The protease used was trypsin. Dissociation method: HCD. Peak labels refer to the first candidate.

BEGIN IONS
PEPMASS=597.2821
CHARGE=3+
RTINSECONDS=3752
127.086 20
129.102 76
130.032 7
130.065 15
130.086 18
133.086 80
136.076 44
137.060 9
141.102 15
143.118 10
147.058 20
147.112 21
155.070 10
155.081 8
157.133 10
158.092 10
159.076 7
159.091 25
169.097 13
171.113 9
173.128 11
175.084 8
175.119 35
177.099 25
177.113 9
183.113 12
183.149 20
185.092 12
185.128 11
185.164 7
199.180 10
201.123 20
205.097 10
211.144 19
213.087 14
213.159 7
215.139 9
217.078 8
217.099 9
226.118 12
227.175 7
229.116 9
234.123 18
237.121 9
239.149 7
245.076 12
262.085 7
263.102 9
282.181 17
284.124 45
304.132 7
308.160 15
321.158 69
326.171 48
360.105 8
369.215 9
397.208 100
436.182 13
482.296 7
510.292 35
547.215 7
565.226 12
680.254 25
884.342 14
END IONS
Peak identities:
147.112 y1
321.158 y2
436.182 y3
565.226 y4
680.254 y5
884.342 y7
213.087 b2
326.171 b3
397.208 b4
510.292 b5
129.102 y1-H2O
130.086 y1-NH3
304.132 y2-NH3
547.215 y4-H2O
308.160 b3-H2O
185.092 a2
369.215 a4
482.296 a5
282.181 int(PLA)
284.124 int(PAD)
360.105 int(DED)
Candidates:
#1 DPLAIPADLGFDEDC(pam)K	90%
Modified residues: propionamide on C15
Chemical formula: C78H120N18O28S
Calculated monoisotopic mass: 1788.8240 Da
Intensity explained: 48%
Measured neutral mass: 1788.824 Da